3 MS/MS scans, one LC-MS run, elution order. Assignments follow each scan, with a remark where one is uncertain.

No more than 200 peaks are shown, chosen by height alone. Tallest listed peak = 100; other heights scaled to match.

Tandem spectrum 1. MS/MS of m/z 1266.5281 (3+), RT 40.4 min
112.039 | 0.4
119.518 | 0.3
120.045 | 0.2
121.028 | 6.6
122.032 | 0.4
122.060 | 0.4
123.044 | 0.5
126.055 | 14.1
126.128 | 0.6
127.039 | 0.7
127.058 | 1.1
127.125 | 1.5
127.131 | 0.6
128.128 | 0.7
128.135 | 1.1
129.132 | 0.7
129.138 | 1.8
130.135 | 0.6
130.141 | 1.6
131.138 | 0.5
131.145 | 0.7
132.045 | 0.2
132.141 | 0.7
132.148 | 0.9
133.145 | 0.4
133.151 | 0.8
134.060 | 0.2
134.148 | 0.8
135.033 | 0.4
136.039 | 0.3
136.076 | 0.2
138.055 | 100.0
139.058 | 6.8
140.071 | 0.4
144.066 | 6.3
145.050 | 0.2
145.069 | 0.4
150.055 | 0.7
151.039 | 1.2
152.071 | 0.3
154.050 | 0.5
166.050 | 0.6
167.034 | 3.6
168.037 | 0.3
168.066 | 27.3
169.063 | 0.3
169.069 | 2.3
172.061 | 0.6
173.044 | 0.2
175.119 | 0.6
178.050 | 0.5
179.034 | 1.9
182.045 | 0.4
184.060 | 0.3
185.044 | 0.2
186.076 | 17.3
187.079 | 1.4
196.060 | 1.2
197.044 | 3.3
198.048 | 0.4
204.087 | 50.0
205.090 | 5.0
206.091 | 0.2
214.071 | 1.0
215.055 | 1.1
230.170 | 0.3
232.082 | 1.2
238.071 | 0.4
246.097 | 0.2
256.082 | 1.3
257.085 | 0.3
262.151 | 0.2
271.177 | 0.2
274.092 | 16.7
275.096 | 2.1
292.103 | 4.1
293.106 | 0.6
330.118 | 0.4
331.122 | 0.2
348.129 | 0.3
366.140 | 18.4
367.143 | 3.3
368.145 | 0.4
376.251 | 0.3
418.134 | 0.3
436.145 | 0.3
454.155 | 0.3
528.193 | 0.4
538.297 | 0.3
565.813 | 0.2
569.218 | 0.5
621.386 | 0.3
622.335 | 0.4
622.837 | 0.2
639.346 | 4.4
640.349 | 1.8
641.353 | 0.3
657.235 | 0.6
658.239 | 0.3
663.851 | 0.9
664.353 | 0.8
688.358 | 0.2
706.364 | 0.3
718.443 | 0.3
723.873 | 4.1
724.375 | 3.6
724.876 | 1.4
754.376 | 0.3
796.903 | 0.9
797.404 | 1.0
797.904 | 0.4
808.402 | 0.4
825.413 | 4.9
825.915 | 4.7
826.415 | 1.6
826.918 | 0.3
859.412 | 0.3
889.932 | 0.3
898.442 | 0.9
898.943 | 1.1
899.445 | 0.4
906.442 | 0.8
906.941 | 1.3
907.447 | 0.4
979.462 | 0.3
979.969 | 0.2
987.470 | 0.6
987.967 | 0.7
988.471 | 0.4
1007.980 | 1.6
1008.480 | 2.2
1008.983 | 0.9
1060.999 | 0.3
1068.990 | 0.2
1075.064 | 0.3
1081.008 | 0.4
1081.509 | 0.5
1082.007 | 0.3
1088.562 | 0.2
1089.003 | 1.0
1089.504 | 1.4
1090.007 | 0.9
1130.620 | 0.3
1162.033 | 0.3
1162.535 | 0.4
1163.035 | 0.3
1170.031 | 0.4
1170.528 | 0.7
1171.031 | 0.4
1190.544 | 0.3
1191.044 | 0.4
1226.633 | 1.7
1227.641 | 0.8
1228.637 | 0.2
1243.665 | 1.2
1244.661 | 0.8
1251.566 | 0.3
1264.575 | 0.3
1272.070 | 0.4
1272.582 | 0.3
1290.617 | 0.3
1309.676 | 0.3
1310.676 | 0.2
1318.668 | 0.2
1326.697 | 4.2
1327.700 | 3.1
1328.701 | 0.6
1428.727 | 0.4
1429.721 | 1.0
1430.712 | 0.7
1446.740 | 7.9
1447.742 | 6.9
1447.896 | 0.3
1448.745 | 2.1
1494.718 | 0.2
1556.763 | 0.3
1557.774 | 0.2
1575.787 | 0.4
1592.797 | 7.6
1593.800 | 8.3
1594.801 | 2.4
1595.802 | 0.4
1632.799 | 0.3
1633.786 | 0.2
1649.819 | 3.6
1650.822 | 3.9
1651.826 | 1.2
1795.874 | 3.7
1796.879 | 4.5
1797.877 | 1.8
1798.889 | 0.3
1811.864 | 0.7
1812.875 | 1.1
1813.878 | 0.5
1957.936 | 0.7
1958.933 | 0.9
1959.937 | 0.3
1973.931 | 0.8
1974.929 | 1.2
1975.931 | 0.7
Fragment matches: none
Potential peptides: not identified

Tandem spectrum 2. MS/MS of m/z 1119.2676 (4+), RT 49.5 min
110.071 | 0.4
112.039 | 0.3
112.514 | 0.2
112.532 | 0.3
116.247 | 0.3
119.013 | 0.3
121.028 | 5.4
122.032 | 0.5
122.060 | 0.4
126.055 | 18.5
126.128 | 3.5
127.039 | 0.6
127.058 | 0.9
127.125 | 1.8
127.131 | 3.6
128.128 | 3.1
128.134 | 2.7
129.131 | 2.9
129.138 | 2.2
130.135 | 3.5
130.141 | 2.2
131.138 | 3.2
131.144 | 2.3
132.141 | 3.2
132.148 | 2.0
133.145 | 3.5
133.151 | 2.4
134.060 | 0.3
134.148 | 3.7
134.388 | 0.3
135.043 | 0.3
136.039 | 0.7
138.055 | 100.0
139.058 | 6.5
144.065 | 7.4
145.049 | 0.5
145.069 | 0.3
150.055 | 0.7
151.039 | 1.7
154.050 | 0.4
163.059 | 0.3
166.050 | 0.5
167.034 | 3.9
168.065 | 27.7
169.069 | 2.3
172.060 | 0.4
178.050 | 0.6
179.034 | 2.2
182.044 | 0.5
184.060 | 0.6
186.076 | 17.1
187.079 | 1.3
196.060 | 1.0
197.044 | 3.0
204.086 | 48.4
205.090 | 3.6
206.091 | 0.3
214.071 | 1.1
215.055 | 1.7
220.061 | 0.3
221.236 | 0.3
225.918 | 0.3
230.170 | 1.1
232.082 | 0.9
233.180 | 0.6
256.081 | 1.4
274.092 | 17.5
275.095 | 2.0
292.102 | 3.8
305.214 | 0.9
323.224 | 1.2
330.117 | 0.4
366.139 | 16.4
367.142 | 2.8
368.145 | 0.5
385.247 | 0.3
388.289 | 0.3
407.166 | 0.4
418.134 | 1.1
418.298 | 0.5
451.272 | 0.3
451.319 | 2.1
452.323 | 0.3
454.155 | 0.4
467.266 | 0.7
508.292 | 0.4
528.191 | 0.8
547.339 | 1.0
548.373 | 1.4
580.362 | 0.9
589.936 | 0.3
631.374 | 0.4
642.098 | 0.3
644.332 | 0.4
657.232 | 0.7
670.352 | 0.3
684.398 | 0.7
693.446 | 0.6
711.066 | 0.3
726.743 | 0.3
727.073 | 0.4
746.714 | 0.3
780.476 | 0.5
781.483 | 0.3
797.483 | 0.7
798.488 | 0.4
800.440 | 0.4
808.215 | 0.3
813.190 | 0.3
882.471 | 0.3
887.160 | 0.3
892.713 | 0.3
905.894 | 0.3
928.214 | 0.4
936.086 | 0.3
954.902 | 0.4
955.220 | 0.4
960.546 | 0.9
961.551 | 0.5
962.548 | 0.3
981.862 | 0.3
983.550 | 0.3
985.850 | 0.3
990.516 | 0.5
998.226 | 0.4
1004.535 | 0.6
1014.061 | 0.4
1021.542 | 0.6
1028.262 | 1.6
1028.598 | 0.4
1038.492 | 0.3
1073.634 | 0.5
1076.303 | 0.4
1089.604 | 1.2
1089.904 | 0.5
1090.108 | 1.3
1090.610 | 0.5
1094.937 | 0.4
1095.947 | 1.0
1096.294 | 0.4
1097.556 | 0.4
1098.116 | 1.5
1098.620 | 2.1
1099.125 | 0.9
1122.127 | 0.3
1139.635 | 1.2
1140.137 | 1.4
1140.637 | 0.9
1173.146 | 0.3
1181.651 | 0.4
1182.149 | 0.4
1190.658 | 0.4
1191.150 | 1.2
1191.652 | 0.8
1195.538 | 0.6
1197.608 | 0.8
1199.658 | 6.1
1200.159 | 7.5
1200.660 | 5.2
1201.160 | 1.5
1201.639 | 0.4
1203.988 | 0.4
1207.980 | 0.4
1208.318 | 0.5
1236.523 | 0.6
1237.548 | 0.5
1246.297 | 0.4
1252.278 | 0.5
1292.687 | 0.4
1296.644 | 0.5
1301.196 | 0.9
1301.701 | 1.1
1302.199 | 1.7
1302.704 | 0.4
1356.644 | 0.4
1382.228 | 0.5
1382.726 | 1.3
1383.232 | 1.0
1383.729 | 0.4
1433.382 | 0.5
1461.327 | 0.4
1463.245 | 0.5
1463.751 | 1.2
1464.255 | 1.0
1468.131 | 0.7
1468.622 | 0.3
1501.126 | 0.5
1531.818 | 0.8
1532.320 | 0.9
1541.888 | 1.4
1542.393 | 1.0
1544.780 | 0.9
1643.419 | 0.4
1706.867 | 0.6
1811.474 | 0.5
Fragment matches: none
Potential peptides: no confident match

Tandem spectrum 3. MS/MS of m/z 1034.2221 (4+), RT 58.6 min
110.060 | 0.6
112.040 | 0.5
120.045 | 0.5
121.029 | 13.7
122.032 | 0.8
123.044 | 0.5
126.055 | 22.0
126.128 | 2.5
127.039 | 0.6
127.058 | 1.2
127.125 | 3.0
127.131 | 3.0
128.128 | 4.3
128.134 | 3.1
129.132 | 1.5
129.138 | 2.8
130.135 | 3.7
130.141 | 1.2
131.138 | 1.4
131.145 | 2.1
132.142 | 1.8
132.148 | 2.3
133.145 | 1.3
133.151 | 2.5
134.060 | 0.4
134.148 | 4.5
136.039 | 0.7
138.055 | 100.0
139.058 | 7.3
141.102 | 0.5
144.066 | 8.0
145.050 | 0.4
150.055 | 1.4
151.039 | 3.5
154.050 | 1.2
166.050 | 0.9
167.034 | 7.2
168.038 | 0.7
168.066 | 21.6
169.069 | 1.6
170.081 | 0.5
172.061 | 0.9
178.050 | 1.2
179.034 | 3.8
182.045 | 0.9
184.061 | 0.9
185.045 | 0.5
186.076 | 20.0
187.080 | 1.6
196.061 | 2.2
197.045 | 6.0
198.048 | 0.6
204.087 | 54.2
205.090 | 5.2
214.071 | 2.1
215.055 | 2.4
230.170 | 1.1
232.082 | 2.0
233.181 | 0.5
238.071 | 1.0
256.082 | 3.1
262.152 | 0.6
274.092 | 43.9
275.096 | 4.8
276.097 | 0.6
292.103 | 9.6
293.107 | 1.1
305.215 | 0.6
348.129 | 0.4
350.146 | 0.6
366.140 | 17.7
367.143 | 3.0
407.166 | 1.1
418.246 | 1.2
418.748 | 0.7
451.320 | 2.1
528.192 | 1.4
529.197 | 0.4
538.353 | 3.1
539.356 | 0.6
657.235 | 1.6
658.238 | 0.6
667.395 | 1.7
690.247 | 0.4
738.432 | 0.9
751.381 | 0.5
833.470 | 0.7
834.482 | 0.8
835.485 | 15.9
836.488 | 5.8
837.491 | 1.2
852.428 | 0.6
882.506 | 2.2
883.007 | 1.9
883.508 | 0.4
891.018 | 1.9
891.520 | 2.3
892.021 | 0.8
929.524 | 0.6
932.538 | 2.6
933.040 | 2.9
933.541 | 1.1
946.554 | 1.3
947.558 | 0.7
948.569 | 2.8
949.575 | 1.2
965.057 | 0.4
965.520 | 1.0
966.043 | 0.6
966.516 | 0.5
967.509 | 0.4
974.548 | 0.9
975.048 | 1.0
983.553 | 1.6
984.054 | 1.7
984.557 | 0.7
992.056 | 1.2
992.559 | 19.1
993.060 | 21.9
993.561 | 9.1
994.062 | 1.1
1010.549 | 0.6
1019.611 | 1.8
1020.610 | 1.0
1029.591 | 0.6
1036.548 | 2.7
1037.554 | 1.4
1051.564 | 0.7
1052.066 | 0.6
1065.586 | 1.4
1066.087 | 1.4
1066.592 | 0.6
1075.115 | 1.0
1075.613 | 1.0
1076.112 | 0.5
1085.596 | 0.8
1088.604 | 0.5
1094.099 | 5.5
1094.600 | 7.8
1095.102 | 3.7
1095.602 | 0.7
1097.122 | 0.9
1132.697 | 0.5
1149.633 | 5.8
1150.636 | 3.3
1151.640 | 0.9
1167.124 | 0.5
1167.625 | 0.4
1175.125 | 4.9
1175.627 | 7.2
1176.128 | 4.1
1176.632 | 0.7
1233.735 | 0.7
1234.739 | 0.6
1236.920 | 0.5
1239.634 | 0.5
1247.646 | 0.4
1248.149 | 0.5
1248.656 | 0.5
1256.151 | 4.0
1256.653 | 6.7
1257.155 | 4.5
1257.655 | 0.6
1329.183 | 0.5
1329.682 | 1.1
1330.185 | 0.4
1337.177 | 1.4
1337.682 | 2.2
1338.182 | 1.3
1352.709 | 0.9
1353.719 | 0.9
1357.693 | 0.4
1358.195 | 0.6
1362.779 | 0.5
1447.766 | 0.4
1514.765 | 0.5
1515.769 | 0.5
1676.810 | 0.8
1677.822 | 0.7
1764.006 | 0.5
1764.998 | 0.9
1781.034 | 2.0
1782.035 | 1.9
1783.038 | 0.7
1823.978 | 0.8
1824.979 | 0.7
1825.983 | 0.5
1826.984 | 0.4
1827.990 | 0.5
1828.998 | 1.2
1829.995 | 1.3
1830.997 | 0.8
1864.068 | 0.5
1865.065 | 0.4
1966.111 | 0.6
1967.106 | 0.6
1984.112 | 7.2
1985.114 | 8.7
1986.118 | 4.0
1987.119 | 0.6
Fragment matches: y1 (451.320); y2 (538.353); y3 (667.395); y5 (835.485); y5++ (418.246); y6 (948.569); y7 (1019.611); b6 (946.554); HexNAc fragment oxonium (138.055); HexNAc fragment oxonium (144.066); HexNAc-2H2O oxonium (168.066); HexNAc-H2O oxonium (186.076); HexNAc oxonium (204.087); NeuAc-H2O oxonium (274.092); NeuAc oxonium (292.103); HexHexNAc oxonium (366.140); Hex2HexNAc oxonium (528.192); HexHexNAcNeuAc oxonium (657.235); Y0++ (891.018); Y1++ (992.559); Y1+Fuc++ (1065.586); Y2++ (1094.099); Y3++ (1175.125); Y4++ (1256.151); Y5++ (1337.177); Y0 (1781.034); Y1 (1984.112); tag ion (305.215); reporter (126.128); reporter (127.125); reporter (127.131); reporter (128.128); reporter (128.134); reporter (129.132); reporter (129.138); reporter (130.135); reporter (130.141); reporter (131.138); reporter (131.145); reporter (132.142); reporter (132.148); reporter (133.145); reporter (133.151); reporter (134.148); HexNAc fragment oxonium isotope (139.058); HexNAc-2H2O oxonium isotope (169.069); HexNAc-H2O oxonium isotope (187.080); HexNAc oxonium isotope (205.090); NeuAc-H2O oxonium isotope (275.096); NeuAc-H2O oxonium 2nd isotope (276.097); NeuAc oxonium isotope (293.107); HexHexNAc oxonium isotope (367.143); y5++ isotope (418.748); Hex2HexNAc oxonium isotope (529.197); y2 isotope (539.356); HexHexNAcNeuAc oxonium isotope (658.238); y5 isotope (836.488); y5 2nd isotope (837.491); Y0++ isotope (891.520); Y0++ 2nd isotope (892.021); b6 isotope (947.558); y6 isotope (949.575); Y1++ isotope (993.060); Y1++ 2nd isotope (993.561); Y1++ 3rd isotope (994.062); y7 isotope (1020.610); Y1+Fuc++ isotope (1066.087); Y1+Fuc++ 2nd isotope (1066.592); Y2++ isotope (1094.600); Y2++ 2nd isotope (1095.102); Y2++ 3rd isotope (1095.602); Y3++ isotope (1175.627); Y3++ 2nd isotope (1176.128); Y3++ 3rd isotope (1176.632); Y4++ isotope (1256.653); Y4++ 2nd isotope (1257.155); Y4++ 3rd isotope (1257.655); Y5++ isotope (1337.682); Y5++ 2nd isotope (1338.182); Y0 isotope (1782.035); Y0 2nd isotope (1783.038); Y1 isotope (1985.114); Y1 2nd isotope (1986.118); Y1 3rd isotope (1987.119)
Potential peptides:
  [TMTpro]-N[Glycan:HexNAc4Hex5Fuc1NeuAc2]ETLALPAESK[TMTpro] as its M+2 isotope, probability 0.90
Calculated monoisotopic mass: 4130.8531 Da | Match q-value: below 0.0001

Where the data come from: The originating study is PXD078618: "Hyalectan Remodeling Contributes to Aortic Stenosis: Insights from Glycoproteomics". Material from Homo sapiens was analysed. enzyme=trypsin. The instrument was Orbitrap Ascend, and the fragmentation method was HCD.